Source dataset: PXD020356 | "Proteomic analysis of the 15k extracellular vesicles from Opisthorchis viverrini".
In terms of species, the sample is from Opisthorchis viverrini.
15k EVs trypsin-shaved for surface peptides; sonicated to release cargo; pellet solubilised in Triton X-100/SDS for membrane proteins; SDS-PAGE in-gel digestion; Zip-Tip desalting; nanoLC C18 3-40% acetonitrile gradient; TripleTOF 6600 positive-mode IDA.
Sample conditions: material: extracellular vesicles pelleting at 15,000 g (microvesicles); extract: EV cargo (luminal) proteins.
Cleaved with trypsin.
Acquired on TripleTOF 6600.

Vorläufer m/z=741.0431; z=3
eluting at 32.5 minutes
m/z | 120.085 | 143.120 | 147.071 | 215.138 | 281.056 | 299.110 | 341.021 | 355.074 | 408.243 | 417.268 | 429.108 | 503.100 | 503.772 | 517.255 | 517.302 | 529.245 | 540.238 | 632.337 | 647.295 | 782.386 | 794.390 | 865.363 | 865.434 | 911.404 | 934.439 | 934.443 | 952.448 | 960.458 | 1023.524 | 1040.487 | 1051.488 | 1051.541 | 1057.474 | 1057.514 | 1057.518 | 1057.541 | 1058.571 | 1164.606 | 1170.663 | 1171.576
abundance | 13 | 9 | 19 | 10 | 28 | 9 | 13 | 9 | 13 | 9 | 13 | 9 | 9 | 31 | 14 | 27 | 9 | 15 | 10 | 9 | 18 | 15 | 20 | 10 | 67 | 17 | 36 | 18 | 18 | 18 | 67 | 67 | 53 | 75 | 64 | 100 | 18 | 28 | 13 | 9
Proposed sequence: IRDFDFASVIPDNVNEIEK (confidence 90%)
Error: +0.5 ppm
Backbone bonds with an ion: 7 of 18
Protein match: Prominin (X801_06875, A0A1S8WS79)
Annotation:
  517.255 b9-H2O^2+
  632.337 y5
  794.390 b6
  865.434 b7
  934.443 b8-H2O
  952.448 b8
  960.458 y8
  1023.524 a9
  1040.487 y9-NH3
  1051.541 b9
  1057.514 y9
  1164.606 b10